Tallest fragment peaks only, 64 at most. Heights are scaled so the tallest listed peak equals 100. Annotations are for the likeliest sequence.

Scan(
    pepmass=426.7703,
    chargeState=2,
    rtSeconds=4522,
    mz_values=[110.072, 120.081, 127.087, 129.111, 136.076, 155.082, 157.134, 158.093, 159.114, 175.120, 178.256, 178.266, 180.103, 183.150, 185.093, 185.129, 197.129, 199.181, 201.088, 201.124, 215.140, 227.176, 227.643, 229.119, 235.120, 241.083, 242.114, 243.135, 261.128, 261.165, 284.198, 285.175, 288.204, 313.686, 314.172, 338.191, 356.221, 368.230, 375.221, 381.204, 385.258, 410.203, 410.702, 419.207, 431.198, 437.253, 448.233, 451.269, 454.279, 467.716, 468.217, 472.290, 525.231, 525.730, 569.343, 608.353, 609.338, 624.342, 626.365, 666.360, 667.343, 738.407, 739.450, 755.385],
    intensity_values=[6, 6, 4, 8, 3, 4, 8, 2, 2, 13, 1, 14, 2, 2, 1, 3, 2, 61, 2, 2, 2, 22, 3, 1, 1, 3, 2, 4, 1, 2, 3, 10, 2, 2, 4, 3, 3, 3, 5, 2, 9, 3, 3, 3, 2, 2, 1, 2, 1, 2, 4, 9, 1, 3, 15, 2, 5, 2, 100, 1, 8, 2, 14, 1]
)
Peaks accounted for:
ion	m/z
y6	626.365
a2	199.181
b2	227.176
y5	569.343
y7	739.450
y1	175.120
y5²⁺	285.175
y3	385.258
y4	472.290
y6-NH3	609.338
int GP	155.082
int GP-CO	127.087
y3-NH3	368.230
y4-H2O²⁺	227.643
b3	284.198
y1-NH3	158.093
y6-H2O	608.353
y6²⁺	313.686
int GPS	242.114
y2	288.204
y4-H2O	454.279
int PS	185.093
Candidate sequences:
1. LLGPSPIR (99%)
Modified residues: none; Cleavages seen: 7 of 7; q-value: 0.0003; Source protein: Cytochrome-c-type biogenesis protein (cycH, Q2KAP2); Protein positions: 180-187; Protein's organism: Rhizobium etli; Residues the ladder does not order: none

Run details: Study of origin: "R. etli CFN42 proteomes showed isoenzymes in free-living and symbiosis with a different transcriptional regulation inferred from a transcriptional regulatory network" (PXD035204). Biological source: Rhizobium etli CFN 42. Sample conditions: strain: CFN42; material: bacteroids from root nodules; setting: symbiosis with Phaseolus vulgaris; time: 18 days post-inoculation. Proteolysis: trypsin. Acquired on LTQ with HCD.